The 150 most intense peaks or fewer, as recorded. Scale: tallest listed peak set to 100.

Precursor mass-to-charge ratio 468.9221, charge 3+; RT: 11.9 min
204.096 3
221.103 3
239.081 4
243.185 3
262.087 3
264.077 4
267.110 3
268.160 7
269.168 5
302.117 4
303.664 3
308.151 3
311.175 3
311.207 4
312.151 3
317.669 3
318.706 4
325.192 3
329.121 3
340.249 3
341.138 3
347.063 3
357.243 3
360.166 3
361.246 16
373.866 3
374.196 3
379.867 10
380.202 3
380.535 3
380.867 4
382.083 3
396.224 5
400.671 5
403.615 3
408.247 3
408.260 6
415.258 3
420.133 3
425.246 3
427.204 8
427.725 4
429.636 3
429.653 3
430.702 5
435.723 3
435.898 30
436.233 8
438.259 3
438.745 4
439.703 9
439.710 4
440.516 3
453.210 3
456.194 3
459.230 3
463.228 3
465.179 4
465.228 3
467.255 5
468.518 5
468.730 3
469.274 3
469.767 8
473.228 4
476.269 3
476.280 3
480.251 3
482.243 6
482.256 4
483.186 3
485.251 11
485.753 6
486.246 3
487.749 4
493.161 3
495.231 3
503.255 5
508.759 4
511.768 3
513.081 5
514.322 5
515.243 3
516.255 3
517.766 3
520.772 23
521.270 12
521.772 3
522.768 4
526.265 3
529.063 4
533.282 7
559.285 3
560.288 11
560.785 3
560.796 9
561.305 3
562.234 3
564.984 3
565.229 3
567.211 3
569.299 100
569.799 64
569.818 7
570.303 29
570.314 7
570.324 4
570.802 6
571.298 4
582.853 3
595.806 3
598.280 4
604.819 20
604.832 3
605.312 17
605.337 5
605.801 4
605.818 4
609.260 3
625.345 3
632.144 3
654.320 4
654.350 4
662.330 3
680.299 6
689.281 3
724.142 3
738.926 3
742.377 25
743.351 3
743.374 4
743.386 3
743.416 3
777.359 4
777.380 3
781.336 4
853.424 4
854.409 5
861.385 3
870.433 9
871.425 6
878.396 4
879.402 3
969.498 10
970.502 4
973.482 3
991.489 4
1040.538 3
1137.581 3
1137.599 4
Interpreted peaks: y3 (361.246) | y4 (476.269) | y5 (605.312) | y6 (742.377) | y7 (870.433) | y7++ (435.723) | y8 (969.498) | y8++ (485.251) | y9 (1040.538) | y9++ (520.772) | y10 (1137.581) | y10++ (569.299) | y10+++ (379.867) | y11++ (604.819) | y12+++ (435.898) | b10++ (522.768) | y7-NH3++ (427.204) | y9-H2O++ (511.768) | y10-H2O++ (560.288) | y11-H2O++ (595.806) | int. HE (267.110) | int. PAVQ (396.224) | int. AVQH (436.233) | int. HEDT (483.186) | int. PAVQH (533.282) | int. PAVQHE (662.330) | y10+++ isotope (380.202) | y10+++ 2nd isotope (380.535) | y10+++ 3rd isotope (380.867) | y8++ isotope (485.753) | y9++ isotope (521.270) | y9++ 2nd isotope (521.772) | y10-H2O++ isotope (560.785) | y10++ isotope (569.799) | y10++ 2nd isotope (570.303) | y10++ 3rd isotope (570.802) | y6 isotope (743.374) | y6 isotope (743.386) | y8 isotope (970.502)
Ranked matches: {"VPAPAVQHEDTIK": 0.99}
Molecular formula: C62H101N17O20
Calculated monoisotopic mass: 1403.7409 Da
Precursor mass error: +2.6 ppm
Bond coverage: 10 of 12
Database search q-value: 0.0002
Observed mass: 1403.744 Da
Residues whose order the peaks leave open: T11-K13

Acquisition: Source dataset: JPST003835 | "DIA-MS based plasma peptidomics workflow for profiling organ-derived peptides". Species: Mus musculus. Experimental condition: material: kidney; extract: endogenous peptide extract. No protease was used to prepare these peptides. Note that the instrument was timsTOF HT.